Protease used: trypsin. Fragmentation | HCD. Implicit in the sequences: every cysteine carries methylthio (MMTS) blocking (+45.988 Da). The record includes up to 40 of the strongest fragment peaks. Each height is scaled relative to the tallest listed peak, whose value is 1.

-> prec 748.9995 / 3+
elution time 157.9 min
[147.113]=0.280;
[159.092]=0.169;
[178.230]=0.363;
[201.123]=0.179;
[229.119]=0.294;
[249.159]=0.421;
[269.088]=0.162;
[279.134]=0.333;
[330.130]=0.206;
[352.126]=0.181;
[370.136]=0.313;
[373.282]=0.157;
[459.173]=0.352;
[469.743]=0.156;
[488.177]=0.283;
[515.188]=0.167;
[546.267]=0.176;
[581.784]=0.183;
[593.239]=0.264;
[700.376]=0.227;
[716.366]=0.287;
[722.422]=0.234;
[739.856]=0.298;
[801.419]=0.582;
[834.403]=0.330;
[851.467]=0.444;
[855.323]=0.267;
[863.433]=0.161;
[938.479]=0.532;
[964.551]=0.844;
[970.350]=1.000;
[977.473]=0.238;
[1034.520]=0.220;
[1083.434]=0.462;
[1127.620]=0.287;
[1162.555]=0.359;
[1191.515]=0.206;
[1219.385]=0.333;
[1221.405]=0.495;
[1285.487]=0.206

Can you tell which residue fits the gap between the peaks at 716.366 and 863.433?
With a residue mass of 147.068, phenylalanine (F) matches the gap of 147.067.

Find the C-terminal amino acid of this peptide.
K, that is, lysine.

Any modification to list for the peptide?
None.

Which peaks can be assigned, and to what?
y1 (147.113), y5 (593.239), y7 (855.323), y8 (970.350), y9 (1083.434), b6 (716.366), b7 (863.433), b8 (977.473), b9++ (546.267), b10 (1162.555), b10++ (581.784)

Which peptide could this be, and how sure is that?
KMVEEVFNNAIDCLSDEDK, high

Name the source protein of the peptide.
Exosome RNA helicase MTR4 (Mtrex, Q9CZU3), residues 416 to 434 (other genes whose proteins hold it: 1).